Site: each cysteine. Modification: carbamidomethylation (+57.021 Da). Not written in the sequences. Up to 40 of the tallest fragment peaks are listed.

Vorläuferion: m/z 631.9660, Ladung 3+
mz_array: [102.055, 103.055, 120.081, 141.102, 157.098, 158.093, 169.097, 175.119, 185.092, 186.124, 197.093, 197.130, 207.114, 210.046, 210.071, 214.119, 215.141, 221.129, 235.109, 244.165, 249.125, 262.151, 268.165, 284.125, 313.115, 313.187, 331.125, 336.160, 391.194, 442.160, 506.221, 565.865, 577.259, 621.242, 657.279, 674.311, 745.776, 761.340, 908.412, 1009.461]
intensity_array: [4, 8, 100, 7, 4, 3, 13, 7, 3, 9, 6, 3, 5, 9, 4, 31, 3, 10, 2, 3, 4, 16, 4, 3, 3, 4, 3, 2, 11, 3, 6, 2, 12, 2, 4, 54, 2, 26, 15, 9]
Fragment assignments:
175.12	y1 +R
262.15	y2 +S
391.19	y3 +E
506.22	y4 +D
577.26	y5 +A
674.31	y6 +P
761.34	y7 +S
908.41	y8 +F
1009.46	y9 +T
214.12	b2 +VN
313.19	b3 +V
158.09	y1-NH3
657.28	y6-NH3
197.09	b2-NH3
186.12	a2
141.10	int(PA-CO)
157.10	int(SP-CO)
169.10	int(PA)
185.09	int(SP)
197.13	int(TL-H2O)
207.11	int(FS-CO)
215.14	int(TL)
221.13	int(TF-CO)
235.11	int(FS)
249.13	int(TF)
284.13	int(PAD)
313.12	int(NDT-H2O)
331.13	int(NDT)
102.06	Imm-E
120.08	Imm-F
Interpretation: VNVENDTLTFSPADESR, 99%
PTMs: none
Molecular formula: C79H124N22O32
Theoretical neutral mass: 1892.8752 Da
Mass error: +0.5 ppm
Share of listed intensity explained: 91%
Bond coverage: 11 of 16
Source protein: Large ribosomal subunit protein uL6 (rplF, Q0K634)
Protein positions: 43-59
Protein's organism: Cupriavidus necator
Measured neutral mass: 1892.876 Da
Order not shown by the fragments: V1-N2, E4-L8

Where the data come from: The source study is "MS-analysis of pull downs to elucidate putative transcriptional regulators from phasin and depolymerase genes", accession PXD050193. Species sampled: Cupriavidus necator H16. Sample details: strain: Re2058/pCB113 (derived from H16); material: promoter pull-down eluate from crude protein extract; medium: mineral salts medium with canola oil and urea; treatment: promoter DNA pull-down. The digesting enzyme was trypsin. For these measurements the instrument was Q Exactive HF. Processing: isotope clusters collapsed and converted to charge 1; other peaks left as measured.